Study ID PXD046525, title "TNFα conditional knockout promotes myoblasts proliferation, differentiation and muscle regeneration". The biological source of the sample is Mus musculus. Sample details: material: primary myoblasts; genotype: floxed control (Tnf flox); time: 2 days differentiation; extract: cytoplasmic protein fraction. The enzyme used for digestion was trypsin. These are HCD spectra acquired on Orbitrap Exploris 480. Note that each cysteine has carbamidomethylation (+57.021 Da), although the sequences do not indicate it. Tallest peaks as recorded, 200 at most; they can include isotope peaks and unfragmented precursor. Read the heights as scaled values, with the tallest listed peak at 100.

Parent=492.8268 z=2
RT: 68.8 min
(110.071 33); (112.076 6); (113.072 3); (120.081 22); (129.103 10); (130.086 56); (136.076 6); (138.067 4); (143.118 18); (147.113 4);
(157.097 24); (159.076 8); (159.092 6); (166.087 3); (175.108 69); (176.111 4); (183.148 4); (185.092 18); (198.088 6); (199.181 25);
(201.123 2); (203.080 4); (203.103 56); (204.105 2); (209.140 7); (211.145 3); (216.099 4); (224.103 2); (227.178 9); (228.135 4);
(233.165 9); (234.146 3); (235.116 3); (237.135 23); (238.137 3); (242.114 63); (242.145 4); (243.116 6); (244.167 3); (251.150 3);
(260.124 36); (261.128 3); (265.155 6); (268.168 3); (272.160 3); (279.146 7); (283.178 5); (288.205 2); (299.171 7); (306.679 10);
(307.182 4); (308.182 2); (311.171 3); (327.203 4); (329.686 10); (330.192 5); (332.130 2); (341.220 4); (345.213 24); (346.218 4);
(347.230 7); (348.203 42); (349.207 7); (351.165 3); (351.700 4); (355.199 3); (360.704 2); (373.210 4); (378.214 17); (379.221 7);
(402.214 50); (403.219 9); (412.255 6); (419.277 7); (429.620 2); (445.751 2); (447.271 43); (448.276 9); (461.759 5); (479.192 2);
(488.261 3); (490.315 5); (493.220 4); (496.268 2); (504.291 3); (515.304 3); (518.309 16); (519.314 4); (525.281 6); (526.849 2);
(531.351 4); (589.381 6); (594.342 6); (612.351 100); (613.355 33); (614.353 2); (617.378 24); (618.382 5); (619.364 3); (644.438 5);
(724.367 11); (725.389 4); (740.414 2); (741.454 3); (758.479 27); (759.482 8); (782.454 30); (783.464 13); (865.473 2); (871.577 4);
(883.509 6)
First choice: LLNLAIISK
Reliability: probable, 90%
Modified residues: none; Molecular formula: C46H85N11O12; Calculated monoisotopic mass: 983.6379 Da; Cleavages seen: 6 of 8; From protein: Long-chain-fatty-acid--CoA ligase 5 (Acsl5, Q8JZR0); Precursor neutral mass: 983.639 Da; Order taken from the database: A5-I6
Peak annotations:
147.113	y1
234.146	y2
347.230	y3
531.351	y5
644.438	y6
758.479	y7
227.178	b2
341.220	b3
129.103	y1-H2O
130.086	y1-NH3
741.454	y7-NH3
199.181	a2
759.482	y7 isotope